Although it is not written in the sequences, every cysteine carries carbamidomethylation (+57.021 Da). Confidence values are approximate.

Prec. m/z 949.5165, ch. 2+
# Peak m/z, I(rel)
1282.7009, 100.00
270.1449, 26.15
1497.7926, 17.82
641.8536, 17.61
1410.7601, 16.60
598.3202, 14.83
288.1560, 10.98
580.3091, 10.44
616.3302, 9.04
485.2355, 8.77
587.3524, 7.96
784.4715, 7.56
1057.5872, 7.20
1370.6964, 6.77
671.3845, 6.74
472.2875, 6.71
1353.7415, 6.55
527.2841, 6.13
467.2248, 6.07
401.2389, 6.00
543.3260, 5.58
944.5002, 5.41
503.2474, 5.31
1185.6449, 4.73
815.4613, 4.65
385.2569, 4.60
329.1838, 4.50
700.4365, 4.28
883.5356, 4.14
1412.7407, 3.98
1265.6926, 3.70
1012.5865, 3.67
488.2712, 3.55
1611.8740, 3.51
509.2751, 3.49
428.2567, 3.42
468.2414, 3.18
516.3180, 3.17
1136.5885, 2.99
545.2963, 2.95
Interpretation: STVLSGAPGALEDIAQQLK 99%
Elemental formula: C82H140N22O29
Mass error: +1.5 ppm
Cleavages seen: 12 of 18
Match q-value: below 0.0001
Source protein: Polyketide synthase (MXAN_4528, Q1D3S7)
Measured neutral mass: 1897.018 Da
What each peak is:
- 516.3180: y4
- 587.3524: y5
- 700.4365: y6
- 815.4613: y7
- 944.5002: y8
- 1057.5872: y9
- 1185.6449: y11
- 1282.7009: y12
- 641.8536: y12++
- 1353.7415: y13
- 1410.7601: y14
- 1497.7926: y15
- 288.1560: b3
- 401.2389: b4
- 488.2712: b5
- 545.2963: b6
- 616.3302: b7
- 270.1449: b3-H2O
- 527.2841: b6-H2O
- 598.3202: b7-H2O
- 329.1838: internal-LSGA
Probably co-isolated: MLVEDLGSTNGTFLNDQEVLQASPLR, 3+, precursor 949.81. Ions: y3 385.2569, y4 472.2875, y5 543.3260, y6 671.3845, y7 784.4715, y8 883.5356

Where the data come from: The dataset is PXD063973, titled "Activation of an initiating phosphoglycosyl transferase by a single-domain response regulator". The biological source of the sample is Myxococcus xanthus DK 1622. Sample details: strain: DK1622 background; material: cells. The digest was prepared with trypsin. The measurements used Orbitrap Exploris 480 as the mass spectrometer and HCD for fragmentation.